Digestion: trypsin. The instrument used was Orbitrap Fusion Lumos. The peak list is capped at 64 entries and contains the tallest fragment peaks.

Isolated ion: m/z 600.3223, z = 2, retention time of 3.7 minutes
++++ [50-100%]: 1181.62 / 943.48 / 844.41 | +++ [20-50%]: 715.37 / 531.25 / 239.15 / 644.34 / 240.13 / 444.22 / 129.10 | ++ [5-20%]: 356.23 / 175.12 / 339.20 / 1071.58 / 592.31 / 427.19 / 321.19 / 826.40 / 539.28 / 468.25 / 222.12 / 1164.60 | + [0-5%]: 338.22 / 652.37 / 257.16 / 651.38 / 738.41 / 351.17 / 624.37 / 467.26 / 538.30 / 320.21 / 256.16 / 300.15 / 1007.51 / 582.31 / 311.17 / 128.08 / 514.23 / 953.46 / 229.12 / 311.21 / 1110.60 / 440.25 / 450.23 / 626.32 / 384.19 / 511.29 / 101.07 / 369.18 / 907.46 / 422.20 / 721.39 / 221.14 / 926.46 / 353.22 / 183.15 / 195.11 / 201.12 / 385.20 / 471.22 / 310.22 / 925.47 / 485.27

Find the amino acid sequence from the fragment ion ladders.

Since the precursor at m/z 600.3223 has charge 2+, its neutral mass is 1198.630 Da.

Beginning at water plus a proton (19.018), read the y ions from the C-terminus:
y1 175.12: +156.10 = R
y? 444.22: +269.10 = a gap (residues unknown)
y? 531.25: +87.03 = S
y? 644.34: +113.09 = L/I
y? 715.37: +71.03 = A
y? 844.41: +129.04 = E
y? 943.48: +99.07 = V
y? 1071.58: +128.10 = K
Remaining mass between the last y ion and MH+: 128.06 = Q

Reading from the N-terminal end, the b series starts at a proton (1.007):
b2 257.16: +256.15 = a gap that fits K + Q (order open)
b3 356.23: +99.07 = V
b4 485.27: +129.04 = E

Putting the steps together: QKVEALS{269.10}R. This is not a full sequence. Mass does not tell L from I, so L stands for either.

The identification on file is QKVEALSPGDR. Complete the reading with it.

The gap of 269.10 is PGD, calculated 269.101.
The whole peptide comes to 1198.631 Da, against 1198.630 measured.

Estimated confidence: confident
Assignments: 101.07 = a1, 175.12 = y1, 201.12 = LS internal, 229.12 = VE internal, 239.15 = b2-H2O, 240.13 = b2-NH3, 257.16 = b2, 300.15 = VEA internal, 338.22 = b3-H2O, 339.20 = b3-NH3, 356.23 = b3, 427.19 = y4-NH3, 444.22 = y4, 467.26 = b4-H2O, 468.25 = b4-NH3, 485.27 = b4, 514.23 = y5-NH3, 531.25 = y5, 538.30 = b5-H2O, 539.28 = b5-NH3, 626.32 = y6-H2O, 644.34 = y6, 651.38 = b6-H2O, 652.37 = b6-NH3, 715.37 = y7, 738.41 = b7-H2O, 826.40 = y8-H2O, 844.41 = y8, 925.47 = y9-H2O, 926.46 = y9-NH3, 943.48 = y9, 1007.51 = b10-H2O, 1071.58 = y10